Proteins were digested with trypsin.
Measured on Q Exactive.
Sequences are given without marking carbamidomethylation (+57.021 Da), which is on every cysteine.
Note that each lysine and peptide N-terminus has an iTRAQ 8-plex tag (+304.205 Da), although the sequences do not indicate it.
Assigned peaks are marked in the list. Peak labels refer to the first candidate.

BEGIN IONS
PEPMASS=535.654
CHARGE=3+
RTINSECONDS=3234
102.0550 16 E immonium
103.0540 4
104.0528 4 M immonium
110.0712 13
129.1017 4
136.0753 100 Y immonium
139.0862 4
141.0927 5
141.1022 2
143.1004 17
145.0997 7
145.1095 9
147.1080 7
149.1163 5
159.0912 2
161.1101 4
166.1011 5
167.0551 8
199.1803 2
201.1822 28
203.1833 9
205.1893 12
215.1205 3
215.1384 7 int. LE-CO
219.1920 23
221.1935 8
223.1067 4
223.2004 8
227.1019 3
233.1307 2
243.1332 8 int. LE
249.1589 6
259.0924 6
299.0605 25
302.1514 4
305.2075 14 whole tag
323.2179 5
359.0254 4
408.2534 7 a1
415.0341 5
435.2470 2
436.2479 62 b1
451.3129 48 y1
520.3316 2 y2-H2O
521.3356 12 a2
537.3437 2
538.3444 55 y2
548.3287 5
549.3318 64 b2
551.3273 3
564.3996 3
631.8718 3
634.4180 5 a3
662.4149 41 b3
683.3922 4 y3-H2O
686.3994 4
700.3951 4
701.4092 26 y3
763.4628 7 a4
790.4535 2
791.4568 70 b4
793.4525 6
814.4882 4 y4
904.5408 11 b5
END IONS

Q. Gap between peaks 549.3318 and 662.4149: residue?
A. The distance between the peaks is 113.0831, which fits the residue mass of leucine or isoleucine (L/I), 113.0841.

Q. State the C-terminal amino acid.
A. Lysine, i.e. K.

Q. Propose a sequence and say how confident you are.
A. MLLELYSK
Probability: 99%